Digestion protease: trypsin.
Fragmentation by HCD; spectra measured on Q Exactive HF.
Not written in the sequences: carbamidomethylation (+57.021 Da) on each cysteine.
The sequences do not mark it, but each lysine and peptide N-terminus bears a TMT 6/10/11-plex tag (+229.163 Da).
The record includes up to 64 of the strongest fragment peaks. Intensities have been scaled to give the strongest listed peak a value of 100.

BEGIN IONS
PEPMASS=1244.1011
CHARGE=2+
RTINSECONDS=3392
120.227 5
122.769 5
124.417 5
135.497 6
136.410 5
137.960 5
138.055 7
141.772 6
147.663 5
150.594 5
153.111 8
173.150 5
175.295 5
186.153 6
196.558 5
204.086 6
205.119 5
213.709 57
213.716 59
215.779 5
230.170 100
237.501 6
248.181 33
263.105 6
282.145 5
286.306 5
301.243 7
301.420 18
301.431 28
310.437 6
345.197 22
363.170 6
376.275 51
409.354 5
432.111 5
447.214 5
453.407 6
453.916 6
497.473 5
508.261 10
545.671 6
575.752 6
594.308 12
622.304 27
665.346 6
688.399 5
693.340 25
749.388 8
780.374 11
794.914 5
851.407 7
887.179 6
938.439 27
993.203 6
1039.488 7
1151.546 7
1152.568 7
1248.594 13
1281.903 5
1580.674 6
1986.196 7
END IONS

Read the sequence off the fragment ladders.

The precursor's neutral mass is 2486.188 Da, given m/z 1244.1011 and charge 2+.

Take water plus a proton (19.018) as the start and read the y series from the C-terminus:
y1 376.275: +357.257 = K(+229.16)
y 749.388: +373.113 = an unassigned stretch
y 1151.546: +402.158 = an unassigned stretch
y 1248.594: +97.048 = P
Subtracting the last y ion from MH+: 1238.60 = an unassigned stretch

b series, reading in from the N-terminus, initial value a proton (1.007):
b1 345.197: +344.190 = D with the terminal +229.16
b2 508.261: +163.064 = Y
b3 622.304: +114.043 = N
b4 693.340: +71.036 = A
b5 780.374: +87.034 = S
b6 851.407: +71.033 = A
b7 938.439: +87.032 = S
b8 1039.488: +101.049 = T
b9 1152.568: +113.080 = L/I

Given the precursor mass, the b ion at 1152.568 and the y ion at 1248.594 break bonds that are 87.04 apart: S

Reading, N- to C-terminus: DYNASASTLSP(402.158 Da)(373.113 Da)K (unresolved stretches are given as masses). Each L may be isoleucine.

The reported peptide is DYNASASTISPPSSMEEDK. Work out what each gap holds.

PSSM accounts for the 402.158 gap (calc. 402.157).
EED accounts for the 373.113 gap (calc. 373.112).
The whole peptide comes to 2486.189 Da, against 2486.188 measured.

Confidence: confident
Fragment annotation: 230.170 is whole tag, 376.275 is y(1), 622.304 is b(3), 938.439 is b(7), 693.340 is b(4), 345.197 is b(1), 1248.594 is y(9), 594.308 is a(3), 780.374 is b(5), 508.261 is b(2), 749.388 is y(4), 1151.546 is y(8), 1039.488 is b(8), 851.407 is b(6), 1152.568 is b(9), 665.346 is a(4), 282.145 is internal-SPP